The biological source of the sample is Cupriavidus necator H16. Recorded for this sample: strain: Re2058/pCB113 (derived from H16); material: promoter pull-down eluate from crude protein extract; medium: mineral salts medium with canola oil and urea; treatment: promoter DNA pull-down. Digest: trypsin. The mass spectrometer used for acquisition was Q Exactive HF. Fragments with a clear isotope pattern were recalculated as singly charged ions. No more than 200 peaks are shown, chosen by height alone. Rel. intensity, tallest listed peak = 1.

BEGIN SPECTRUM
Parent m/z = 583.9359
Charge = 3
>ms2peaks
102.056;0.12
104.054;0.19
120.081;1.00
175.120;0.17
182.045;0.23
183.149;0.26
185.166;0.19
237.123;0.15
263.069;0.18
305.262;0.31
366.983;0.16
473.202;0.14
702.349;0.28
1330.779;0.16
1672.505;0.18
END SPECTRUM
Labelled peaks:
* 102.056 = E immonium
* 104.054 = M immonium
* 120.081 = F immonium
* 175.120 = y1
* 263.069 = b2
* 473.202 = b4
* 702.349 = y6
Interpretation: DM[Oxidation]PIPAEMFAQQAER (confidence 0.90)
Modifications: oxidation on M2; Theoretical neutral mass: 1748.7862 Da; Precursor mass error: -0.2 ppm; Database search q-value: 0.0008; Protein match: Trigger factor (tig, Q0KBK5); Position in protein: 344-358; Protein's organism: Cupriavidus necator